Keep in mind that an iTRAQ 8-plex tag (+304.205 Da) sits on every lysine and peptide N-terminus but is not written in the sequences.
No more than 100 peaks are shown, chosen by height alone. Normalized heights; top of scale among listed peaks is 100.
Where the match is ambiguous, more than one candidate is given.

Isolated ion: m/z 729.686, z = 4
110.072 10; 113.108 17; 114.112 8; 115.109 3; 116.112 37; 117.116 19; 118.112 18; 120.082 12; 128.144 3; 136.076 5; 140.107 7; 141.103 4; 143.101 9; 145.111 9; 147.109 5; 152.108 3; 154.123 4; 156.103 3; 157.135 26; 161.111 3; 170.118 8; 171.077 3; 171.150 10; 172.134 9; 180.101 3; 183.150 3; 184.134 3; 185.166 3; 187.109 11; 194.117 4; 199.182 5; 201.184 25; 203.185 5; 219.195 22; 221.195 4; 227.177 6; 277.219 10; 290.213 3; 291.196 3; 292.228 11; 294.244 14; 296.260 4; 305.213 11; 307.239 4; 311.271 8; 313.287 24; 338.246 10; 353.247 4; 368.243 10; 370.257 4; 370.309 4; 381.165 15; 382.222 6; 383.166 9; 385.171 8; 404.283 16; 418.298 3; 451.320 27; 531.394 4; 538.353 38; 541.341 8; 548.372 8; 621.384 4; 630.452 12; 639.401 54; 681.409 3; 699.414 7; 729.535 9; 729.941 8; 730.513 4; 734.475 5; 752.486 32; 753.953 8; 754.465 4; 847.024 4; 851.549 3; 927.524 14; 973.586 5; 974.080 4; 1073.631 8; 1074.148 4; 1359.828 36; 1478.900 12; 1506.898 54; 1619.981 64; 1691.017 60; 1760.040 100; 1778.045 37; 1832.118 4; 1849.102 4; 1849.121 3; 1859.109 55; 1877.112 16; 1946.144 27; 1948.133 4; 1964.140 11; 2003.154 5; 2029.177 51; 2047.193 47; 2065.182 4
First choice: VHASLDKFLASVSTVLTSK - almost certain, 99%
Modifications: only the fixed ones
Bonds covered: 16 of 18
Protein's organism: Homo sapiens
Measured neutral mass: 2914.715 Da
Peptide ends: one end was not made by the enzyme
Explained peaks: 1760.040 b11-H2O | 1619.981 b9 | 1691.017 b10 | 1859.109 b12-H2O | 1506.898 b8 | 639.401 y3 | 2047.193 b14-H2O | 538.353 y2 | 116.112 reporter ion | 1778.045 b11 | 1359.828 b7 | 752.486 y4 | 451.320 y1 | 1946.144 b13-H2O | 117.116 reporter ion | 118.112 reporter ion | 113.108 reporter ion | 404.283 b1 | 1877.112 b12 | 927.524 b6 | 1478.900 a8 | 1964.140 b13 | 305.213 intact tag | 187.109 int(SV) | 110.072 H immonium | 753.953 b8++ | 1073.631 b15-H2O++ | 541.341 b2 | 114.112 reporter ion | 699.414 b4 | 734.475 y4-H2O | 621.384 y3-H2O | 2065.182 b14 | 681.409 b4-H2O | 115.109 reporter ion | 1849.121 a12 | 851.549 y5

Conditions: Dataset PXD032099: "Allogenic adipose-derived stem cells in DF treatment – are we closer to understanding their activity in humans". Source species: Homo sapiens. Experimental condition: material: wound scraping; clinical group: neuropathic diabetic foot ulcer. The digestion used trypsin. Acquired on Q Exactive. Where isotope peaks gave a fragment's charge, it was converted to its singly charged m/z.